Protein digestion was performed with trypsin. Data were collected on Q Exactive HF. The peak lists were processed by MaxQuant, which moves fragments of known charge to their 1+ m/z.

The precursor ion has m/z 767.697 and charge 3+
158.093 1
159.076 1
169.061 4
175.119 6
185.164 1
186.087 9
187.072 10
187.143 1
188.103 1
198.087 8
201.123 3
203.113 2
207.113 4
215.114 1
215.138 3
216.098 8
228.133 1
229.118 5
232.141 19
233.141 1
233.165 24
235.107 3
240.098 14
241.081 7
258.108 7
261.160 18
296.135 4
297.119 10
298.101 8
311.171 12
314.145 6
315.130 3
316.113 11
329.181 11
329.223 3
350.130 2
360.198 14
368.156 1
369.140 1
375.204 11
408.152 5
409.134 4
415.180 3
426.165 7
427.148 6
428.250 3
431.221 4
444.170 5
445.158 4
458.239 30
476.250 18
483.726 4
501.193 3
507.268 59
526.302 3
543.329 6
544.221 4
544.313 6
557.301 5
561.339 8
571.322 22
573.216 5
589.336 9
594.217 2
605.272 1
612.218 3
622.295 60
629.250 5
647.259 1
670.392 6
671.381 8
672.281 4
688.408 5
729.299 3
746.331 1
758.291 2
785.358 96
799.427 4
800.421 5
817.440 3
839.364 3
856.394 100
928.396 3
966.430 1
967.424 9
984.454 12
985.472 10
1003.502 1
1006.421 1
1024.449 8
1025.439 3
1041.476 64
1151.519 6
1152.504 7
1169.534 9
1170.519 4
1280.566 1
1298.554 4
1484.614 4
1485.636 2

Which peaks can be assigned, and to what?
y1+ +R 175.119, y2+ +G 232.141, y3+ +Q 360.198, y4+ +F 507.268, y5+ +D 622.295, y6+ +Y 785.358, y7+ +A 856.394, y8+ +Q 984.454, y9+ +G 1041.476, y10+ +Q 1169.534, b2+ +FL 261.160, b3+ +N 375.204, b4+ +T 476.250, b5+ +I 589.336, b6+ +V 688.408, b7+ +E 817.440, b9+ +GE 1003.502, y1-NH3+ 158.093, y2-NH3+ 215.114, y5-NH3+ 605.272, y7-NH3+ 839.364, y8-NH3+ 967.424, y8-H2O++ 483.726, y9-NH3+ 1024.449, y10-H2O+ 1151.519, y10-NH3+ 1152.504, y11-H2O+ 1280.566, b4-H2O+ 458.239, b5-H2O+ 571.322, b6-H2O+ 670.392, b6-NH3+ 671.381, b7-NH3+ 800.421, a2+ 233.165, a5+ 561.339, internal EG-CO 159.076, internal EG-H2O 169.061, internal QG 186.087, internal EG 187.072, internal TI-CO 187.143, internal NT-CO 188.103, internal NT-H2O 198.087, internal VE-CO 201.123, internal AY-CO 207.113, internal TI 215.138, internal NT 216.098, internal LN 228.133, internal VE 229.118, internal AY 235.107, internal EQ-H2O 240.098, internal EQ 258.108, internal EQG-H2O 297.119, internal EGE-H2O 298.101, internal LNT-H2O 311.171, internal QGQ 314.145, internal EQG 315.130, internal EGE 316.113, internal LNT 329.181, internal VEGE 415.180, internal YDF 426.165, internal NTIV 428.250, internal GEEQ 444.170, internal EGEE 445.158

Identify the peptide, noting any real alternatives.
FLNTIVEGEEQGQAYDFQGR 99%